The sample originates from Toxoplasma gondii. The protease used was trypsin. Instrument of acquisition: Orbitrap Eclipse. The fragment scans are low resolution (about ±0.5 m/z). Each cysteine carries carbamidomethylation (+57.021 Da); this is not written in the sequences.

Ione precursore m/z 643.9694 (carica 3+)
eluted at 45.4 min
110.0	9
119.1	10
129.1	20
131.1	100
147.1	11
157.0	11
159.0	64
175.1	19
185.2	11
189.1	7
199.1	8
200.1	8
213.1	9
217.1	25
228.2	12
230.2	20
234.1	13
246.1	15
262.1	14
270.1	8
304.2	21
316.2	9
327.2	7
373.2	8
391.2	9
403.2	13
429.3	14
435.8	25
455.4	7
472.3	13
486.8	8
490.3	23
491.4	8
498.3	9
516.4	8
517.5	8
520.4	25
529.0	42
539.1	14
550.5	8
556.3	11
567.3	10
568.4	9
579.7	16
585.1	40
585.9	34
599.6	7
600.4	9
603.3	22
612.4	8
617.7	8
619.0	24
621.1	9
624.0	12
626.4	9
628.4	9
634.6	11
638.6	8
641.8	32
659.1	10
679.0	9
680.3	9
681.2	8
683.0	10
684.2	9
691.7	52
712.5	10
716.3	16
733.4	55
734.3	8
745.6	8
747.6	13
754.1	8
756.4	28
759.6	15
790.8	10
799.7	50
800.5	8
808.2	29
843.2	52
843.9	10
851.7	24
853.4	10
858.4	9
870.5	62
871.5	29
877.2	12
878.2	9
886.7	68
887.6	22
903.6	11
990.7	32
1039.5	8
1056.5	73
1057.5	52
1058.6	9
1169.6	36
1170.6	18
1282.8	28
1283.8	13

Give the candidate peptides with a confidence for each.
SASSSEVLLWHNEGEER (prob. 99%)

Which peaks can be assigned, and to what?
a2 at 131.1 | y8 at 1056.5 | y15++ at 886.7 | y7 at 870.5 | y6 at 733.4 | y11++ at 691.7 | y14++ at 843.2 | y8 isotope at 1057.5 | y13++ at 799.7 | y8++ at 529.0 | y9++ at 585.1 | y9 at 1169.6 | y10++ at 641.8 | y7 isotope at 871.5 | y10 at 1282.8 | y7++ at 435.8 | y4 at 490.3 | y2 at 304.2 | y1 at 175.1 | y9 isotope at 1170.6 | y6-NH3 at 716.3 | b3 at 246.1 | y10 isotope at 1283.8 | y4-H2O at 472.3 | b3-H2O at 228.2 | y7-NH3 at 853.4 | imm. H at 110.0 | y6 isotope at 734.3 | y8-NH3 at 1039.5 | y4 isotope at 491.4 | b11++ at 599.6

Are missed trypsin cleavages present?
None were missed.

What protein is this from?
NLI interacting factor family phosphatase (TGME49_202550, S8F348), residues 1689 to 1705.

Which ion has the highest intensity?
The ion observed at m/z 131.1 is a2. It represents the first 2 residues (SA), charge 1+, minus CO.

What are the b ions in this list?
b3 and b11.